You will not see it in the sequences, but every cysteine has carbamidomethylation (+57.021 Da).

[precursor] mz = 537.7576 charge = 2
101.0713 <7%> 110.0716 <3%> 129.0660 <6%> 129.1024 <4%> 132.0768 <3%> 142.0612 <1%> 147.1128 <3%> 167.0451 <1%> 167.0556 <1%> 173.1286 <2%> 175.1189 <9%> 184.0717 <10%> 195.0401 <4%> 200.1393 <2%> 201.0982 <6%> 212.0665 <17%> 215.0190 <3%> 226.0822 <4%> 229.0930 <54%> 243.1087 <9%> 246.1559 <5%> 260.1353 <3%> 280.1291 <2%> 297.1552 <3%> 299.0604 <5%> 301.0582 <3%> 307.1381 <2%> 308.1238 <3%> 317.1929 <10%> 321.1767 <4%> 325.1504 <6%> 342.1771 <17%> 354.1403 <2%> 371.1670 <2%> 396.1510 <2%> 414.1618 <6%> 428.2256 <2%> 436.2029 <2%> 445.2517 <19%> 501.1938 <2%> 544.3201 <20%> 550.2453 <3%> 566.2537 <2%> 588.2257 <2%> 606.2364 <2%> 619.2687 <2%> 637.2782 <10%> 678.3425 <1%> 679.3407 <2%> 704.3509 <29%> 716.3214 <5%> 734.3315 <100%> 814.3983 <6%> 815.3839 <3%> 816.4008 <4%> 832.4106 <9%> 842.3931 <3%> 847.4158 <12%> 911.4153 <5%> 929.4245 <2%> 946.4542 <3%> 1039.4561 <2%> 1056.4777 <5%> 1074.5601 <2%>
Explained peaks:
- 175.12: y1
- 246.16: y2
- 317.19: y3
- 445.25: y4
- 544.32: y5
- 704.35: y6
- 832.41: y7
- 946.45: y8
- 129.07: b2
- 243.11: b3
- 371.17: b4
- 428.23: y4-17
- 815.38: y7-17
- 929.42: y8-17
- 226.08: b3-17
- 354.14: b4-17
- 101.07: a2
Sequence: GANQCVQAAR - confident, 99%
Chemical formula: C41H71N17O15S; Intensity explained: 30%; Bond coverage: 8 of 9; Organism: Homo sapiens

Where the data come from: The sample originates from Homo sapiens. Conditions of this sample: strain: U2OS; material: cell lysate pull-down (bound fraction); extract: nanotrap immunoprecipitation. The enzyme used for digestion was trypsin. The mass spectrometer was Q Exactive HF. Peaks come from MaxQuant's processed lists, in which most multiply charged fragments are given as 1+.